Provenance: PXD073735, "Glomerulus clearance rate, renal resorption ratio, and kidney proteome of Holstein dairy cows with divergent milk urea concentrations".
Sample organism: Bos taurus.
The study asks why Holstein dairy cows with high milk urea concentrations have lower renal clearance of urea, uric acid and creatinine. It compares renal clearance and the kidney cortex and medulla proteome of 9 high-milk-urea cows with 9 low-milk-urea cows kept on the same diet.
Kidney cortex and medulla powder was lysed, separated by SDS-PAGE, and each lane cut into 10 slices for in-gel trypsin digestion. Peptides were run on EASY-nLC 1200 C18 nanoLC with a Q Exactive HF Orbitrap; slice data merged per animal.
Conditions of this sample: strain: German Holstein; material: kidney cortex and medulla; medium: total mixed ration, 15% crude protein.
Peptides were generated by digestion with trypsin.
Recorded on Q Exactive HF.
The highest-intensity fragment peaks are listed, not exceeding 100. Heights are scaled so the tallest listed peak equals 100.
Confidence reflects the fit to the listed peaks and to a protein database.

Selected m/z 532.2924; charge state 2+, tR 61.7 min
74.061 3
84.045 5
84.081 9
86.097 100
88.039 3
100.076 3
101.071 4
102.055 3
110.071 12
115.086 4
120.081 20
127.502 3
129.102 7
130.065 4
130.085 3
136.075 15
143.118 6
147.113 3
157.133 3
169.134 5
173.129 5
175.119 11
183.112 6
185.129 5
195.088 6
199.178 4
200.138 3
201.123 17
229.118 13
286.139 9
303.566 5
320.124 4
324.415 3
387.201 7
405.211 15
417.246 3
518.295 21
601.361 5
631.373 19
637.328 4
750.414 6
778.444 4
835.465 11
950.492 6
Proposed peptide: LDGFILTER
Confidence: very high, 99%
PTMs: none; Elemental formula: C48H78N12O15; Monoisotopic mass: 1062.5710 Da; Precursor error: -0.7 ppm; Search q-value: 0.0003; Protein match: Serine/threonine-protein kinase ULK3 (ULK3, F1N332); Residues: 11-19; Order taken from the database: T7-E8
Peak assignments: y1 175.119, y3 405.211, y4 518.295, y5 631.373, y6 778.444, y7 835.465, y8 950.492, b2 229.118, b3 286.139, y3-H2O 387.201, a2 201.123, int(DGF) 320.124, imm(T) 74.061, imm(E-H2O) 84.045, imm(L/I) 86.097, imm(D) 88.039, imm(E) 102.055, imm(F) 120.081